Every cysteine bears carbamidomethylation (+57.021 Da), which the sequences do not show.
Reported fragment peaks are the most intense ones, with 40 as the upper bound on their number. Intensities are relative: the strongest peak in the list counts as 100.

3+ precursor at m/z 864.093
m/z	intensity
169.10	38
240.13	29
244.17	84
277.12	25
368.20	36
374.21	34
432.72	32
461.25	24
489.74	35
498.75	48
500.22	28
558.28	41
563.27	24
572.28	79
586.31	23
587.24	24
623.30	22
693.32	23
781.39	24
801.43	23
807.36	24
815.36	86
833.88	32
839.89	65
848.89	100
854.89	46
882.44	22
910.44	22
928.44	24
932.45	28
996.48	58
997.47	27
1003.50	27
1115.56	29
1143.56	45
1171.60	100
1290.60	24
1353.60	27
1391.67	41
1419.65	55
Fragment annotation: y2 at 244.17; y7 at 801.43; y9 at 1003.50; y11 at 1171.60; y11 2+ at 586.31; b3 at 368.20; b7 at 781.39; b8 at 882.44; b9 at 996.48; b9 2+ at 498.75; b10 at 1143.56; b10 2+ at 572.28; b11 at 1290.60; b12 at 1419.65; b8-H2O 2+ at 432.72; b9-H2O 2+ at 489.74; b10-H2O 2+ at 563.27; a10 at 1115.56; a12 at 1391.67; internal-PA at 169.10; internal-PAA at 240.13; internal-FE at 277.12; internal-PAAME at 500.22; internal-PAAMES at 587.24
Candidate peptides:
* PNRPSTQTNFFEPAAMESIDIPK - 0.90
Modifications: none; Theoretical neutral mass: 2589.2533 Da; Cleavages seen: 10 of 22; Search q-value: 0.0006; Specificity: one end was not made by the enzyme

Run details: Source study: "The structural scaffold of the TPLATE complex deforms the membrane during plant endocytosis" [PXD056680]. The specimen is from Arabidopsis thaliana. The protease used was trypsin.